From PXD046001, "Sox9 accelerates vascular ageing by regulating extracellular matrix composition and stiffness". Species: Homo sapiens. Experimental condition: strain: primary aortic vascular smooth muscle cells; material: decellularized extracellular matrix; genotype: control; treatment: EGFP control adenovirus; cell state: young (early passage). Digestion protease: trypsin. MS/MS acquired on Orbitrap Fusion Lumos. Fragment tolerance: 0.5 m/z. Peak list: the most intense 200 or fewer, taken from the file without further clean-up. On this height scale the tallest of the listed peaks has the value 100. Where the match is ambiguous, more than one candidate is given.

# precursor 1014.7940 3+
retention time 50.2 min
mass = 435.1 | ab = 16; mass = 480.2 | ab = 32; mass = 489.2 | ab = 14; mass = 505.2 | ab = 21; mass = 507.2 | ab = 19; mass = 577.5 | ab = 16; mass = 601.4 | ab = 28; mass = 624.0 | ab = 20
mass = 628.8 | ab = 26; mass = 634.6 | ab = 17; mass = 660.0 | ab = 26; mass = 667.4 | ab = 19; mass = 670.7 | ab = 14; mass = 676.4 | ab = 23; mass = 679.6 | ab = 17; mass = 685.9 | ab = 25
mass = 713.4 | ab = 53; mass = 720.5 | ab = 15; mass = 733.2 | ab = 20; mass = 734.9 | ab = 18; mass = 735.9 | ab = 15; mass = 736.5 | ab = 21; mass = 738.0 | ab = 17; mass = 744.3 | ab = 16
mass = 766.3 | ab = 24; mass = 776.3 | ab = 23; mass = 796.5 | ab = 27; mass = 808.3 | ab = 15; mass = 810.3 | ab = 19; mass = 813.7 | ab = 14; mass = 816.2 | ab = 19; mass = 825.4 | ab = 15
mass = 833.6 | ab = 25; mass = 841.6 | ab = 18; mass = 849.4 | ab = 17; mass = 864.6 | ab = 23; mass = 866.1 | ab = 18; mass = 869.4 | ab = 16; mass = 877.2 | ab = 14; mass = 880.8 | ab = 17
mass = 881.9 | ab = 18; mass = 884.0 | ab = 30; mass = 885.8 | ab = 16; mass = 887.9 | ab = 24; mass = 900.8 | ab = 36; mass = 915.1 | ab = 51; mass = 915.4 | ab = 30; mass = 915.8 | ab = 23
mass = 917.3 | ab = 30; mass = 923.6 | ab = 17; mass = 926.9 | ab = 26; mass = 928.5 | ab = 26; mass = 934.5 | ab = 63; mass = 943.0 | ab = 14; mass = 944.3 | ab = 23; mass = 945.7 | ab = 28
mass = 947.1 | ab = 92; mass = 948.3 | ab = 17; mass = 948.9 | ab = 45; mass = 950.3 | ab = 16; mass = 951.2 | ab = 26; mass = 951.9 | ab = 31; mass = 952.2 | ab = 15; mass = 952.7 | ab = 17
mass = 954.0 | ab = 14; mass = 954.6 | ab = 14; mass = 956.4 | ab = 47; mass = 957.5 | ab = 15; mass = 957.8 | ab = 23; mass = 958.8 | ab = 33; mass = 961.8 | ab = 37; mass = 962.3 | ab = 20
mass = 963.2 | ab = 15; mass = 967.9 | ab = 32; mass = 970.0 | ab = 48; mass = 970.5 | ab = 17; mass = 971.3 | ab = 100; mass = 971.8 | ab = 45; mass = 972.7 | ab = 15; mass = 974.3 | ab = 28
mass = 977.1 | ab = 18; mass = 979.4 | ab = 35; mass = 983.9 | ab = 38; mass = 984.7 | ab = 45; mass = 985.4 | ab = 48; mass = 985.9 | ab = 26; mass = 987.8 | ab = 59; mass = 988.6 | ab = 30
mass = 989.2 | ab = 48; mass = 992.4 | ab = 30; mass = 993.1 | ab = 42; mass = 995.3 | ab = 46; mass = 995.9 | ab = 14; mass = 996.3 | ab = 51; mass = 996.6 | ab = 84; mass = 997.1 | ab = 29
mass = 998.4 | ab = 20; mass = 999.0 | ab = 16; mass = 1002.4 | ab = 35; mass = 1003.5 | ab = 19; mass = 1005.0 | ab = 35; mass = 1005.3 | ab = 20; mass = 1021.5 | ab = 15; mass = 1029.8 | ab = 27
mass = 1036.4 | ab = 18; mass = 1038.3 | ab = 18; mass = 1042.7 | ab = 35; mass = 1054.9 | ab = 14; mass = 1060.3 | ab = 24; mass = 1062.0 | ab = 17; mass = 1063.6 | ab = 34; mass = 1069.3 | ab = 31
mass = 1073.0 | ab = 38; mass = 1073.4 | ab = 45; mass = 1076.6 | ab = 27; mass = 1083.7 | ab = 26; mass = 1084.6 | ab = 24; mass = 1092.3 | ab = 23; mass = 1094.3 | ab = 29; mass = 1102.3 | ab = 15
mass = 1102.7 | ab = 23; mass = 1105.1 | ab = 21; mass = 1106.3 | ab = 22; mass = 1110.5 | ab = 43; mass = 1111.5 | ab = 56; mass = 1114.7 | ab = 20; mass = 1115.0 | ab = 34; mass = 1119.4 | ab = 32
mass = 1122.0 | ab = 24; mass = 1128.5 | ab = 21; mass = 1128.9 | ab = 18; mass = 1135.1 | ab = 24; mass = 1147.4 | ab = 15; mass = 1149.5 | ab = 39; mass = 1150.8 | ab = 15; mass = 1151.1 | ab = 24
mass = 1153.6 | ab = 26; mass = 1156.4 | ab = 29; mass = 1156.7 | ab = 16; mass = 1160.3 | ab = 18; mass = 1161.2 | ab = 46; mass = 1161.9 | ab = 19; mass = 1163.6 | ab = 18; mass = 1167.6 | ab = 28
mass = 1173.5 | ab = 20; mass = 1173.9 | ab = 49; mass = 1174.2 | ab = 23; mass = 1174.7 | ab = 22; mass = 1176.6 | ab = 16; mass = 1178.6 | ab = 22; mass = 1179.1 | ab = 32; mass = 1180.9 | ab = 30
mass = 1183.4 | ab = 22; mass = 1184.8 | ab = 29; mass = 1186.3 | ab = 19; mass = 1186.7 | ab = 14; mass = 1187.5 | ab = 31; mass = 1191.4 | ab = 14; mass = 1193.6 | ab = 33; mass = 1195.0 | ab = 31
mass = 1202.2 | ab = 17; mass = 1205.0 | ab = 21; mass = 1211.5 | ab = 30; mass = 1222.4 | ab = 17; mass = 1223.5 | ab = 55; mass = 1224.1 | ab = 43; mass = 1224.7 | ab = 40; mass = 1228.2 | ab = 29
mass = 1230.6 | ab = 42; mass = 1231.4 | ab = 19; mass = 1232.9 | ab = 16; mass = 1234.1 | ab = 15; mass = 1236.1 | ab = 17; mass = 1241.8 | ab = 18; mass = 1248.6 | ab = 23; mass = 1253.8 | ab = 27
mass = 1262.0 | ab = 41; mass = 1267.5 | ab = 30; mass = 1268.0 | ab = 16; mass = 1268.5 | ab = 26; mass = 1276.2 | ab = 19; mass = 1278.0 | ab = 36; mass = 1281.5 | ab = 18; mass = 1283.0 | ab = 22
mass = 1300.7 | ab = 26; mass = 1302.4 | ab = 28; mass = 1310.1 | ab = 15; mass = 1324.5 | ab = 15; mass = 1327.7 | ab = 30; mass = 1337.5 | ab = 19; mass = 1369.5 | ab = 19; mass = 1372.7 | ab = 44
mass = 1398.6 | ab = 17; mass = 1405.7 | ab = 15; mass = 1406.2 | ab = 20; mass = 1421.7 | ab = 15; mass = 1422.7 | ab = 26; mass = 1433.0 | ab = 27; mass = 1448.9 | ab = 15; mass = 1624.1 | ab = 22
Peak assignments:
ion	m/z
b(8)	970.5
y(18)^2	988.6
b(18)^2	992.4
y(22)^2	1187.5
b(22)^2	1223.5
b(23)^2	1267.5
b(26)^2	1448.9
Match: VQFMYGEDPSNAMPVIFGKSSC[Carbamidomethyl]SEFSK
Probability: 0.90
Molecular formula: C134H200N32O43S3 | Monoisotopic mass: 3041.3609 Da | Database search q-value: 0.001 | Source protein: Dedicator of cytokinesis protein 7 (DOCK7, Q96N67) | Position in protein: 587-613 | Species: Homo sapiens | Residues the ladder does not order: V1-Y5, G6-D8, S10-G18, K19-C22, E24-S26